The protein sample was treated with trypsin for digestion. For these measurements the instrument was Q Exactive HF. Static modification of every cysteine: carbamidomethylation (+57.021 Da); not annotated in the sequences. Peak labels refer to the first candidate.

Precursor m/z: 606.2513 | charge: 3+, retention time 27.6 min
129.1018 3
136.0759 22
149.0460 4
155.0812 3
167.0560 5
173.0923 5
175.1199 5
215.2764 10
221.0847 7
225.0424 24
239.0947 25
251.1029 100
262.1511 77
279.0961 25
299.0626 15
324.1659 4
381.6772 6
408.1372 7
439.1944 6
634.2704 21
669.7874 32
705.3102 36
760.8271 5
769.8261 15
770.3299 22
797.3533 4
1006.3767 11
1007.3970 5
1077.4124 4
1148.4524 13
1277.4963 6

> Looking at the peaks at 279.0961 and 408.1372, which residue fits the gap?
The residue mass of glutamate (E) is 129.0426, which matches the gap of 129.0411.

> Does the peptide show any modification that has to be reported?
Nope.

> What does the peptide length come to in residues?
Its length is 16 residues.

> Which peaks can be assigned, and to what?
175.1199 y1 +R
262.1511 y2 +S
324.1659 y5^2+ +RND
381.6772 y6^2+ +D
439.1944 y7^2+ +D
634.2704 y11^2+
669.7874 y12^2+ +A
705.3102 y13^2+ +A
769.8261 y14^2+ +E
279.0961 b2 +DY
408.1372 b3 +E
760.8271 y14-H2O^2+
251.1029 a2
136.0759 Y immonium
770.3299 y14^2+ 13C

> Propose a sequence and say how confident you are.
DYEAAGAFDDDRNDSR
Confidence: almost certain, 99%